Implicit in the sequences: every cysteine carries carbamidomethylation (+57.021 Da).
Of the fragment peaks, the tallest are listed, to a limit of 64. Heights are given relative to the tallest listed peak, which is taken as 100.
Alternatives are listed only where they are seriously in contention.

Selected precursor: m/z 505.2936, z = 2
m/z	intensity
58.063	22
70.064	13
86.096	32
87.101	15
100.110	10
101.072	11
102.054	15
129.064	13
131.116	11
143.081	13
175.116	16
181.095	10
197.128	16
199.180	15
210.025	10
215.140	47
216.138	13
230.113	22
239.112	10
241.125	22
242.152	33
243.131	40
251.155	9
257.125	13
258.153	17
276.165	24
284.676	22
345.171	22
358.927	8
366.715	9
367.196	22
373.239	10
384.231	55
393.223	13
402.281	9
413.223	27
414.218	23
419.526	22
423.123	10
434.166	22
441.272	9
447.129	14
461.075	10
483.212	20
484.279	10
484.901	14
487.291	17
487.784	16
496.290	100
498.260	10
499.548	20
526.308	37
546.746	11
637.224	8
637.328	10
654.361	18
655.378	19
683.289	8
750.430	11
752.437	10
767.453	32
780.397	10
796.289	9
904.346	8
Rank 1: EILQIHTR, 0.99
Mods: none
Elemental formula: C44H76N14O13
Monoisotopic mass: 1008.5716 Da
Precursor mass error: +1.0 ppm
Intensity explained: 44%
Bond coverage: 6 of 7
Protein: AAA family ATPase (aaa, I3R764)
Order not shown by the fragments: E1-I2
Ion assignments:
| m/z | ion |
|---|---|
| 86.096 | immonium L/I |
| 101.072 | immonium Q |
| 102.054 | a1 |
| 175.116 | y1 |
| 215.140 | a2 |
| 239.112 | int. HT |
| 243.131 | b2 |
| 258.153 | y2-H2O |
| 276.165 | y2 |
| 384.231 | y6++ |
| 413.223 | y3 |
| 484.279 | b4 |
| 496.290 | precursor-H2O++ |
| 526.308 | y4 |
| 637.328 | y5-NH3 |
| 654.361 | y5 |
| 750.430 | y6-NH3 |
| 767.453 | y6 |

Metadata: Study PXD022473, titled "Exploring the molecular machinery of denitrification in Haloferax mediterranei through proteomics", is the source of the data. The sample analysed here came from Haloferax mediterranei ATCC 33500. Sample details: strain: R-4 (ATCC 33500); material: membrane fraction (detergent micelles); genotype: wild type; treatment: anaerobic with 50 mM nitrate (denitrifying); time: 6 days anaerobic incubation; medium: 20% salt water with 0.5% yeast extract; extract: Triton X-100 solubilised membrane proteins; method: reversed-phase peptide LC, positive ESI QTOF, Auto MS/MS. Digest: trypsin. How were the ions fragmented? By CID.